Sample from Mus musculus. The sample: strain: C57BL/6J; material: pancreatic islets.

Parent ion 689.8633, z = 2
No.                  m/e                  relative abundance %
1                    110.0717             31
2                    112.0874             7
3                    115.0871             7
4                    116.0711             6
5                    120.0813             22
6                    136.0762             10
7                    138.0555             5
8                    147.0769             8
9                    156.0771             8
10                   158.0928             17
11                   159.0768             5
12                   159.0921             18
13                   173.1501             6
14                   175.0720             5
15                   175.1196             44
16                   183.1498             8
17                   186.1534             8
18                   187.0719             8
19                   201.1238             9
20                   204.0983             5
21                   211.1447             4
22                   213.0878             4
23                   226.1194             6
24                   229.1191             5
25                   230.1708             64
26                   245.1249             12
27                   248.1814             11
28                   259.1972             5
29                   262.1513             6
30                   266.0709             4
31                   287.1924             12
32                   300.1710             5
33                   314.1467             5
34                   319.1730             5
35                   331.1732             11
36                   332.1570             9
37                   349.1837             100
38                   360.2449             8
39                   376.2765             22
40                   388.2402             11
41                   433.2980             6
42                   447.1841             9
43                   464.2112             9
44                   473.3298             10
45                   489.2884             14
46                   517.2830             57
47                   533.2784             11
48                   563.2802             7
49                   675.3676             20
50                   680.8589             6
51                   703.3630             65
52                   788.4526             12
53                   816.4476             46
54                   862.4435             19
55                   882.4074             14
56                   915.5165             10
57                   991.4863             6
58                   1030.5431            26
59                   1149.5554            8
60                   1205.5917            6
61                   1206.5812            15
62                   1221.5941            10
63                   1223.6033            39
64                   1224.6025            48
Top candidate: [+229.1629]-GTEWLVN[+0.9840]SSR - secure, 99%
Share of listed intensity explained: 64% | Source protein: Contactin-1 (Cntn1, P12960) | Organism: Mus musculus | Observed mass: 1377.712 Da | Residues the ladder does not order: none
Matched peaks: 112.0874 is immonium R-NH3; 147.0769 is SS-CO internal; 158.0928 is y1-NH3; 159.0921 is immonium W; 175.0720 is SS internal; 175.1196 is y1; 230.1708 is whole tag; 245.1249 is y2-NH3; 259.1972 is a1; 262.1513 is y2; 287.1924 is b1; 300.1710 is WL internal; 331.1732 is y3-H2O; 332.1570 is y3-NH3; 349.1837 is y3; 360.2449 is a2; 388.2402 is b2; 447.1841 is y4-NH3; 464.2112 is y4; 489.2884 is a3; 517.2830 is b3; 563.2802 is y5; 675.3676 is a4; 680.8589 is parent-H2O(2+); 703.3630 is b4; 788.4526 is a5; 816.4476 is b5; 862.4435 is y7; 915.5165 is b6; 991.4863 is y8; 1030.5431 is b7